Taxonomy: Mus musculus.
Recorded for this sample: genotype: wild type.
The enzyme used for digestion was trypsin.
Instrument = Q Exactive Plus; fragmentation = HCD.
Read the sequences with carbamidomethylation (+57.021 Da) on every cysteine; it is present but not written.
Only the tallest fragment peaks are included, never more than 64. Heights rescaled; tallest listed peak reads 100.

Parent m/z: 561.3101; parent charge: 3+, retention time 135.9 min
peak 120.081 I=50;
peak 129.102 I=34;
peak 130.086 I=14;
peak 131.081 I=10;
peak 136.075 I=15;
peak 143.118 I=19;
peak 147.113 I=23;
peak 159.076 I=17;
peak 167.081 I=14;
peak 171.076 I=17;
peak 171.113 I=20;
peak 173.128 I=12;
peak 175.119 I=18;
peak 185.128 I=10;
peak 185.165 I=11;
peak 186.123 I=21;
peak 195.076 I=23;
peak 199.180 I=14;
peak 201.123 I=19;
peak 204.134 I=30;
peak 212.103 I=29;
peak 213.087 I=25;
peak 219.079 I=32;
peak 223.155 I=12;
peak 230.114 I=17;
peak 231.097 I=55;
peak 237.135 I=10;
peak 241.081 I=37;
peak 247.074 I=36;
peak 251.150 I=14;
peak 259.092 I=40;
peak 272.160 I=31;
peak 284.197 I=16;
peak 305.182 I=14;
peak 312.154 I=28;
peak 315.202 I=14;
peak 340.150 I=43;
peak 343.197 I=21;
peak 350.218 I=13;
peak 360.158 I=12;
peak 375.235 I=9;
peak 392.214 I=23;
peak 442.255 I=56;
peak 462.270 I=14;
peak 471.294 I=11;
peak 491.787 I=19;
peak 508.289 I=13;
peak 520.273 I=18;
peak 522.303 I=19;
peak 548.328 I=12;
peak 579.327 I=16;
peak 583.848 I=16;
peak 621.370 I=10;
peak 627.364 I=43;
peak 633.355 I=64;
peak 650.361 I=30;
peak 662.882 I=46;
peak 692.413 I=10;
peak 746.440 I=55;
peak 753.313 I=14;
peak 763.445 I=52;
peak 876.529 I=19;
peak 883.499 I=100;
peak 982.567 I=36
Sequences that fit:
1. EEVASALVHILQSTGK - 0.99
Modifications: none; Monoisotopic mass: 1680.9046 Da; Mass error: +2.3 ppm; Explained intensity: 65%; Backbone bonds with an ion: 14 of 15; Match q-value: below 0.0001; Source protein: Ras/Rap GTPase-activating protein SynGAP (Syngap1, F6SEU4); Residues: 445-460; Protein's organism: Mus musculus; Order not shown by the fragments: none
Ion assignments:
y(8)	883.499
y(6)	633.355
y(8)^2+	442.255
a(2)	231.097
y(7)	746.440
y(13)^2+	662.882
b(3)-H2O	340.150
y(12)^2+	627.364
b(2)	259.092
b(2)-H2O	241.081
y(9)	982.567
y(1)-H2O	129.102
SAL internal	272.160
y(2)	204.134
ASA-H2O internal	212.103
y(1)	147.113
y(4)	392.214
ASAL internal	343.197
y(2)-H2O	186.123
VA internal	171.113
VA-CO internal	143.118
y(9)^2+	491.787
y(5)	520.273
AS internal	159.076
ASA internal	230.114
y(11)^2+	583.848
ALV internal	284.197
y(1)-NH3	130.086
y(3)	305.182
HI internal	251.150
LVH internal	350.218
y(10)^2+	548.328
HI-CO internal	223.155
AL internal	185.128
VH internal	237.135
AS-CO internal	131.081